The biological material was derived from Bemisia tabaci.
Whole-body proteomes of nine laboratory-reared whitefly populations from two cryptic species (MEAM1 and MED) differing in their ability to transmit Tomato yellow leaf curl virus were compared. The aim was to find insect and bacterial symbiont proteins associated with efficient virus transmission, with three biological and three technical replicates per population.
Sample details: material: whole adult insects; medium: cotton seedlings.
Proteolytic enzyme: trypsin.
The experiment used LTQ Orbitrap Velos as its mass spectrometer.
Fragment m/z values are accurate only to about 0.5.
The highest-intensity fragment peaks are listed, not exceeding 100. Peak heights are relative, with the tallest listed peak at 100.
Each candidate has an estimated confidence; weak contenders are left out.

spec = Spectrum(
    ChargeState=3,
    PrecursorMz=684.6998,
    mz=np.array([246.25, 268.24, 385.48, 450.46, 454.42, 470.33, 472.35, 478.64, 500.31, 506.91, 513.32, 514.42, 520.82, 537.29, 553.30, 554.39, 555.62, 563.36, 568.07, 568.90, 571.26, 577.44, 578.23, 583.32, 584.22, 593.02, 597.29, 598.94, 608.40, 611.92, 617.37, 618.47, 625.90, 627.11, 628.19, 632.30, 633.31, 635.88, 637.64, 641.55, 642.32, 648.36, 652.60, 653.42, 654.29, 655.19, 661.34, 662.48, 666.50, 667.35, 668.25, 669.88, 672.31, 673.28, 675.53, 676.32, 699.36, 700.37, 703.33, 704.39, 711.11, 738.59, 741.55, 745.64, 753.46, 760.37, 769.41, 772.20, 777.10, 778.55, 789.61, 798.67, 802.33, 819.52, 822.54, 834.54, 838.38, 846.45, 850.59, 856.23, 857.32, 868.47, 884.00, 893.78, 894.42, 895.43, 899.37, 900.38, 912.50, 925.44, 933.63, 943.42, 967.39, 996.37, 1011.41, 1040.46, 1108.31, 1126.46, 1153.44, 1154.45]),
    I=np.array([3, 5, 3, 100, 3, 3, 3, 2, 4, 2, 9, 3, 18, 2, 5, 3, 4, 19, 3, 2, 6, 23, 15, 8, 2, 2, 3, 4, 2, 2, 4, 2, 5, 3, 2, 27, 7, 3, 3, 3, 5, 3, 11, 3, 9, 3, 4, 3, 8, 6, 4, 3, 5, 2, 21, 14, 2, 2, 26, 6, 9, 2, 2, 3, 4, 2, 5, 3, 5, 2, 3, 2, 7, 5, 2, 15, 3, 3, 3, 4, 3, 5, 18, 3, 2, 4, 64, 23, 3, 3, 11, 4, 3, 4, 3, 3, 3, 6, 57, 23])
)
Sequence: VSVVDAKEDPLPVAPSSDVK - 99%
Formula: C90H150N22O32 | Organism: Bemisia tabaci | Residues whose order the peaks leave open: V1-S2, E8-D9, P15-K20
Peaks accounted for:
450.46,y(9)++
899.37,y(9)+
1153.44,b(11)+
632.30,y(6)+
703.33,y(7)+
900.38,y(9)+ isotope
1154.45,b(11)+ isotope
577.44,b(11)++
675.53,b(13)++
520.82,b(10)++
884.00,y(17)++
834.54,y(16)++
933.63,y(18)++
711.11,b(14)++
666.50,b(13)-H2O++
802.33,y(8)+
633.31,y(6)+ isotope
704.39,y(7)+ isotope
571.26,b(6)+
943.42,b(9)+
500.31,b(5)+
1040.46,b(10)+
699.36,b(7)+